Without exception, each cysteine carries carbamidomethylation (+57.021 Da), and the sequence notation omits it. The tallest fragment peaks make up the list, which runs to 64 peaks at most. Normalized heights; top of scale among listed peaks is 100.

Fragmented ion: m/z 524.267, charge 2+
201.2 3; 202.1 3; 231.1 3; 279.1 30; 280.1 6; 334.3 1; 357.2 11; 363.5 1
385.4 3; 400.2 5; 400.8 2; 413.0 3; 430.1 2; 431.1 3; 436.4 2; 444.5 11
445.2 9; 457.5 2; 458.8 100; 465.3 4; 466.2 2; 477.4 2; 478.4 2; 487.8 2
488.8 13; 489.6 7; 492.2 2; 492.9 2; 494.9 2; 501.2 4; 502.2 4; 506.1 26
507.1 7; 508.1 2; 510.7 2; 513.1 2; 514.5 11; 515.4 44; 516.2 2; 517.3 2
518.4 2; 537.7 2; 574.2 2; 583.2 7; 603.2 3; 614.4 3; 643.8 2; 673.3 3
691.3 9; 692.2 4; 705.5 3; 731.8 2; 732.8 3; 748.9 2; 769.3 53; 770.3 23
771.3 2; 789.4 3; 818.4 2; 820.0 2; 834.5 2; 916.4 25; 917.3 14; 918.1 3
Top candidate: RAEPEWFL, good
PTMs: none; Explained intensity: 63%; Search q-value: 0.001; Order not fixed by the main ion series: R1-E3, P4-E5
Annotated peaks: y2 = 279.1 | b3 = 357.2 | b7^2 = 458.8 | y3 = 465.3 | prec-18^2 = 515.4 | b5 = 583.2 | y5-18 = 673.3 | y5 = 691.3 | y5 13C = 692.2 | b6 = 769.3 | b6 13C = 770.3 | b7 = 916.4 | b7 13C = 917.3

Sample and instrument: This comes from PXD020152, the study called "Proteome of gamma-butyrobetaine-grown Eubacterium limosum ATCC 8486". Sample origin: Eubacterium limosum. Sample details: strain: ATCC 8486; genome: CP019962.1; material: cells; treatment: gamma-butyrobetaine as growth substrate; dose: 50 mM; medium: defined anaerobic low salt medium. The proteins were cleaved with trypsin. The instrument in this experiment was Orbitrap Fusion. Fragments were measured at unit resolution, so match them within 0.5 m/z.